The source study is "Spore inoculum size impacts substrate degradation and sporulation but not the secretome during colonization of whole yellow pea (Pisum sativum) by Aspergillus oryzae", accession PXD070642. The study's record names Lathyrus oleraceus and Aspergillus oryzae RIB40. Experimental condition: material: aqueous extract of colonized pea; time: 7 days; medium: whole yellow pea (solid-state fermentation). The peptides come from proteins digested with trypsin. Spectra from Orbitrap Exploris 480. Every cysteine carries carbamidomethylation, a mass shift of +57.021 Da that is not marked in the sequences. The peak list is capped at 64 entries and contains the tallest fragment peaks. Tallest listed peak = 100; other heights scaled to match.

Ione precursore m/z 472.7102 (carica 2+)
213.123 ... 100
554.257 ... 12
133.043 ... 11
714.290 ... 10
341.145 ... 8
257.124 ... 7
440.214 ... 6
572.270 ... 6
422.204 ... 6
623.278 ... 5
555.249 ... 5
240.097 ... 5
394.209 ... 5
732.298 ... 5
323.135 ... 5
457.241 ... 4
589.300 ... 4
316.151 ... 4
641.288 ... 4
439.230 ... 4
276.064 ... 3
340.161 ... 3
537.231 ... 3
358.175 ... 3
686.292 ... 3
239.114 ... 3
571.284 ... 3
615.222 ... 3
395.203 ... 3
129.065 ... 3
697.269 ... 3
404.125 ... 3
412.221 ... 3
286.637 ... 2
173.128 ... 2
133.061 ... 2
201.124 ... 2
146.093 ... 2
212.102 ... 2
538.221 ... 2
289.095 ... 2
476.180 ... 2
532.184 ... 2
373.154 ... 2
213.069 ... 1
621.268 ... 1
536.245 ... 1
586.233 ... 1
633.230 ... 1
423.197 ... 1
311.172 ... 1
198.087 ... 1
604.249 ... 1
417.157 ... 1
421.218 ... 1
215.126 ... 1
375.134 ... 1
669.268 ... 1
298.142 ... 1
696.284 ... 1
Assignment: QQTVDCPP [very strong, 99%]
PTMs: only the fixed ones | Molecular formula: C38H61N11O15S | Calculated mass: 943.4069 Da | Explained intensity: 70% | Backbone bonds with an ion: 5 of 7 | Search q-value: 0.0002 | Order not shown by the fragments: none
Fragment ions:
213.123 ... 100 (y2)
554.257 ... 12 (b5-H2O)
133.043 ... 11 (Imm-C(cam))
714.290 ... 10 (b6-H2O)
341.145 ... 8 (b3-NH3)
257.124 ... 7 (b2)
440.214 ... 6 (b4-NH3)
572.270 ... 6 (b5)
422.204 ... 6 (unknown)
623.278 ... 5 (unknown)
555.249 ... 5 (unknown)
240.097 ... 5 (b2-NH3)
394.209 ... 5 (unknown)
732.298 ... 5 (b6)
323.135 ... 5 (unknown)
457.241 ... 4 (b4)
589.300 ... 4 (unknown)
316.151 ... 4 (internal TVD)
641.288 ... 4 (unknown)
439.230 ... 4 (b4-H2O)
276.064 ... 3 (internal DC)
340.161 ... 3 (b3-H2O)
537.231 ... 3 (unknown)
358.175 ... 3 (b3)
686.292 ... 3 (unknown)
239.114 ... 3 (b2-H2O)
571.284 ... 3 (unknown)
615.222 ... 3 (unknown)
395.203 ... 3 (unknown)
129.065 ... 3 (unknown)
697.269 ... 3 (unknown)
404.125 ... 3 (unknown)
412.221 ... 3 (unknown)
286.637 ... 2 (unknown)
173.128 ... 2 (internal TV-CO)
133.061 ... 2 (unknown)
201.124 ... 2 (internal TV)
146.093 ... 2 (unknown)
212.102 ... 2 (unknown)
538.221 ... 2 (unknown)
289.095 ... 2 (unknown)
476.180 ... 2 (internal TVDC)
532.184 ... 2 (unknown)
373.154 ... 2 (y3)
213.069 ... 1 (unknown)
621.268 ... 1 (unknown)
536.245 ... 1 (unknown)
586.233 ... 1 (unknown)
633.230 ... 1 (unknown)
423.197 ... 1 (unknown)
311.172 ... 1 (unknown)
198.087 ... 1 (unknown)
604.249 ... 1 (unknown)
417.157 ... 1 (unknown)
421.218 ... 1 (unknown)
215.126 ... 1 (unknown)
375.134 ... 1 (internal VDC)
669.268 ... 1 (unknown)
298.142 ... 1 (internal TVD-H2O)
696.284 ... 1 (unknown)